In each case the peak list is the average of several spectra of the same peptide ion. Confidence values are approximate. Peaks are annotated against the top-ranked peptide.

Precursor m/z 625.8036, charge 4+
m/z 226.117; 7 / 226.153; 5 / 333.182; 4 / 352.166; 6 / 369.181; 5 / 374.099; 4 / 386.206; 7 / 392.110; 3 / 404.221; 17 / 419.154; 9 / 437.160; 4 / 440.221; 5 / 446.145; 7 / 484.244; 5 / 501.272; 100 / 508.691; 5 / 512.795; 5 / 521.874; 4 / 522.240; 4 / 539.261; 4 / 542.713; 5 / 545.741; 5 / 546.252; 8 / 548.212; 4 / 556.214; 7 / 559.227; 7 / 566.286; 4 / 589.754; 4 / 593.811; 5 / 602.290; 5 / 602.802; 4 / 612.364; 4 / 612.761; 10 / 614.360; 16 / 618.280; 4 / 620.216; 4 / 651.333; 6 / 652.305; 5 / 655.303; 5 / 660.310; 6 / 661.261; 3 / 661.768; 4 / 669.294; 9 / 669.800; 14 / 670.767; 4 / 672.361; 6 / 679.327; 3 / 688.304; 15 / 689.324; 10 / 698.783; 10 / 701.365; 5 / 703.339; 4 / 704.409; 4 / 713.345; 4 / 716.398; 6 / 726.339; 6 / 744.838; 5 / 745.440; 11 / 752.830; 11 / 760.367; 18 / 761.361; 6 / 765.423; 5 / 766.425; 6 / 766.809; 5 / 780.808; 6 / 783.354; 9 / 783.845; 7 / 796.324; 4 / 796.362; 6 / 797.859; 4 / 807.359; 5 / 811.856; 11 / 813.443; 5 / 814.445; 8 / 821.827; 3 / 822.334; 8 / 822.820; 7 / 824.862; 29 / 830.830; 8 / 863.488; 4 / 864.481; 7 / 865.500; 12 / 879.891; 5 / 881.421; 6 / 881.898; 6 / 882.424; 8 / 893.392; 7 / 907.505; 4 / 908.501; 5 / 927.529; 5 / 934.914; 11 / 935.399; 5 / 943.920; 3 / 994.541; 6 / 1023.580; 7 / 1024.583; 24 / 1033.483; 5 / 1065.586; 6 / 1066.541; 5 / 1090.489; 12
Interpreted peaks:
333.182 → y3
404.221 → y4
501.272 → y5
614.360 → y6
726.339 → y19^3
796.362 → y21^3
669.294 → b11^2
783.354 → b13^2
811.856 → b14^2
893.392 → b15^2
943.920 → b16^2
386.206 → y4-H2O
1033.483 → y10-NH3
660.310 → b11-H2O^2
934.914 → b16-H2O^2
935.399 → b16-NH3^2
226.117 → int. PAG
437.160 → int. N(deam)GYT
669.800 → b11^2 iso1
783.845 → b13^2 iso1
Likeliest peptide: LLPHFSTHDC(cam)EIN(deam)GYTIPAGTR
Est. probability: 0.99
Close rivals: n/a
Mods: carbamidomethylation on C10 and deamidation on N13
Calculated mass: 2499.1853 Da
Cleavages seen: 10 of 21
Stretches of unproven order: L2-P3, H4-E11, I12-N13, G20-R22

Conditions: The sample was prepared from Zea mays. Dissociation method: CID.